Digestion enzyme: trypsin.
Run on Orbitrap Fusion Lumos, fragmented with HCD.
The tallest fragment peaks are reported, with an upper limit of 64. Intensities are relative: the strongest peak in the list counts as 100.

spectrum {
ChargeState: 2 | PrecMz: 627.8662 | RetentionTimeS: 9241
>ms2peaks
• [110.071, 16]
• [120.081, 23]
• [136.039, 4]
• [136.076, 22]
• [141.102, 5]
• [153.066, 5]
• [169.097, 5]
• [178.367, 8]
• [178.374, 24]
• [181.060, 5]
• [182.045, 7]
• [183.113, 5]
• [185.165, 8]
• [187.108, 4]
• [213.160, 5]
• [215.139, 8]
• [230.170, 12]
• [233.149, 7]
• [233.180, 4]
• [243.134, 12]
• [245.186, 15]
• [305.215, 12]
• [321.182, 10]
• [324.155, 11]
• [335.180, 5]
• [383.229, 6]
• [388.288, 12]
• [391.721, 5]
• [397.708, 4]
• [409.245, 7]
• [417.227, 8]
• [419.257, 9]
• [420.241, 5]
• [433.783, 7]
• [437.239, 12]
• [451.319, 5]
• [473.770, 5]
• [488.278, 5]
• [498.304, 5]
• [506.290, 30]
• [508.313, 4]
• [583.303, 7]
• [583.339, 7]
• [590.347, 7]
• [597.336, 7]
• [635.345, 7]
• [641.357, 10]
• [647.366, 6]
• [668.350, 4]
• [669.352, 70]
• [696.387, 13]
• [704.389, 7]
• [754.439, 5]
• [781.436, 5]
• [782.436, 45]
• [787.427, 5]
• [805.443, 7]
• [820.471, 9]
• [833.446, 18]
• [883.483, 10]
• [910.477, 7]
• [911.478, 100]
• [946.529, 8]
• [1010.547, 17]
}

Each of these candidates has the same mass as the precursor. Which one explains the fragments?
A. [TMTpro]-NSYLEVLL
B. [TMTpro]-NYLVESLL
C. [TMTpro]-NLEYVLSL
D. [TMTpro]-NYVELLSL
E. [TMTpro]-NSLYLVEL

[TMTpro]-NSYLEVLL, labeled A. Matching the b and y ions to the spectrum gives 7 for A, 3 for B, 1 for C, 1 for D and 3 for E.

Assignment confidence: very high, 98%
Explained peaks:
136.076  immonium Y
185.165  int. VL-CO
213.160  int. VL
215.139  int. LE-CO
243.134  int. LE
245.186  y2
305.215  intact tag
419.257  b1
488.278  b2-H2O
506.290  b2
641.357  a3
669.352  b3
754.439  a4
782.436  b4
883.483  a5
911.478  b5
1010.547  b6